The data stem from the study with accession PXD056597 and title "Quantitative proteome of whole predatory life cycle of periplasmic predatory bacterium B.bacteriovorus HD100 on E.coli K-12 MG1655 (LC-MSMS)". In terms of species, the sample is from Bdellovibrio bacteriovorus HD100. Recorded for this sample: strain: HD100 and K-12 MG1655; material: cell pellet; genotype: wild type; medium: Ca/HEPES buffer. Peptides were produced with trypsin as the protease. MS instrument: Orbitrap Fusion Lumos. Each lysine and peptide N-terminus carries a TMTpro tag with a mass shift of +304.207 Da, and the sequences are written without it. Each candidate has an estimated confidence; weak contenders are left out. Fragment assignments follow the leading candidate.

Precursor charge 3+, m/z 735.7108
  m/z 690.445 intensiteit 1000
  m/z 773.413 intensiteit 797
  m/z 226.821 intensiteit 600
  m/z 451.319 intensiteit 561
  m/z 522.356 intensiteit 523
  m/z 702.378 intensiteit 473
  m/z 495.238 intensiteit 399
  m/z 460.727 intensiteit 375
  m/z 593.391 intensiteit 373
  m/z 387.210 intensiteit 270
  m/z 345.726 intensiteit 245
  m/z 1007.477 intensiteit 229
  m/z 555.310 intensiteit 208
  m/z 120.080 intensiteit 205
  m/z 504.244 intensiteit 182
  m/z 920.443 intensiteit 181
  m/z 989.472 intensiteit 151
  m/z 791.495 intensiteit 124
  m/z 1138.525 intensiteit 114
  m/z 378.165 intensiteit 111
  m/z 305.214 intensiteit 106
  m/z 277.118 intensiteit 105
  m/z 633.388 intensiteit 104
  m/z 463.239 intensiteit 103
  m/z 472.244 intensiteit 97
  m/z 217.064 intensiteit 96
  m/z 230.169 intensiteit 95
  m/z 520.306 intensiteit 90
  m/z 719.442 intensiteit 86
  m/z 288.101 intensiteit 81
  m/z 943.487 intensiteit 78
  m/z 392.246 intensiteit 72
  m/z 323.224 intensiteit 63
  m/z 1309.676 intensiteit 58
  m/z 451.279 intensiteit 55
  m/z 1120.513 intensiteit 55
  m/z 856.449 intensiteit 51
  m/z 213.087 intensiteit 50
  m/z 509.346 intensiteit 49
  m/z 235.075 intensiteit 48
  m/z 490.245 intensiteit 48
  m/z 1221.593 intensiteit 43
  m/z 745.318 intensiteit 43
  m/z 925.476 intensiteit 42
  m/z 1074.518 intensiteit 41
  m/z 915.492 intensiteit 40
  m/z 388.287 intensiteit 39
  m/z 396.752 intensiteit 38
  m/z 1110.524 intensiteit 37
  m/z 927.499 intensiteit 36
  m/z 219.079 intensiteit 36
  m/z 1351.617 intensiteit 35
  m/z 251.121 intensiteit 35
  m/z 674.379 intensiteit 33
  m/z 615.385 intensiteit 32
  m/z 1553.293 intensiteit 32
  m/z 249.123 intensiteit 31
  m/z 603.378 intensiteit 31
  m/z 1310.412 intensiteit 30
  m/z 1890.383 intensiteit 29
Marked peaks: y1 at 451.319, y2 at 522.356, y3 at 593.391, y4 at 690.445, y4²⁺ at 345.726, y5 at 791.495, b1 at 392.246, b2 at 555.310, b3 at 702.378, b4 at 773.413, b5 at 920.443, b6 at 1007.477, b7 at 1138.525, b5-CH4SO at 856.449, b6-CH4SO at 943.487, b6-H2O at 989.472, b7-CH4SO at 1074.518, b7-H2O at 1120.513, b8-CH4SO at 1221.593, a3 at 674.379, a7 at 1110.524, internal M(ox)S-H2O at 217.064, internal AM(ox) at 219.079, internal M(ox)S at 235.075, internal FE-CO at 249.123, internal FE at 277.118, internal FET at 378.165, imm F at 120.080, whole tag at 305.214
Top hit: SYFAM(ox)SMFETPAAK, probability 0.99
Molecular formula: C88[13C]14H155N17[15N]4O28S2
Calculated monoisotopic mass: 2204.1143 Da
Mass error: -1.7 ppm
Explained intensity: 65%
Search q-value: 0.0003
Protein: Fibronectin type-III domain-containing protein (Bd3610, Q6MHD9)
Organism: Bdellovibrio bacteriovorus
Observed mass: 2204.111 Da
Residues whose order the peaks leave open: F8-E9